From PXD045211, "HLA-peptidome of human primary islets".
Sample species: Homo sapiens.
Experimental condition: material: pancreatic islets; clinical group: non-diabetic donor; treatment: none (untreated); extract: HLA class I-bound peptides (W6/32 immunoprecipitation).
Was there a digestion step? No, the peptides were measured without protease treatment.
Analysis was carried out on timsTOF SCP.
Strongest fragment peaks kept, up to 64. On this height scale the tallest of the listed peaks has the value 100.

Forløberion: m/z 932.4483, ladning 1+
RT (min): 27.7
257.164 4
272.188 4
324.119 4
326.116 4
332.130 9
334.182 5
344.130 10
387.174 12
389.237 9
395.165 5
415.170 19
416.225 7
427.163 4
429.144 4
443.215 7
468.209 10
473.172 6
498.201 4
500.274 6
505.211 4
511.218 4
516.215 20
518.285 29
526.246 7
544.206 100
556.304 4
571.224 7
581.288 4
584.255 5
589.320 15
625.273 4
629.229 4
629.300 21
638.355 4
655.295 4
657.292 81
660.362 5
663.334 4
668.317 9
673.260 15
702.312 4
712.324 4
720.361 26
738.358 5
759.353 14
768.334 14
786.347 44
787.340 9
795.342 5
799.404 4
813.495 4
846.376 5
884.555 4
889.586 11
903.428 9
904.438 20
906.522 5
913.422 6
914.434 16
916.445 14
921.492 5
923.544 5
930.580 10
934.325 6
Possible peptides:
1. PDMAEIEK | 99%
Modifications: none
Molecular formula: C39H65N9O15S
Calculated monoisotopic mass: 931.4321 Da
Protein match: Thymosin beta-4 (TMSB4X, P62328)
Organism: Homo sapiens
Precursor neutral mass: 931.441 Da
Order not fixed by the main ion series: P1-D2
Explained peaks:
mz,ion
332.130,int. MAE
344.130,b3
387.174,a4
389.237,y3
415.170,b4
443.215,int. AEIE
500.274,y4-H2O
516.215,a5
518.285,y4
544.206,b5
589.320,y5
629.300,a6
657.292,b6
720.361,y6
768.334,b7-H2O
786.347,b7
787.340,b7 13C
914.434,precursor-H2O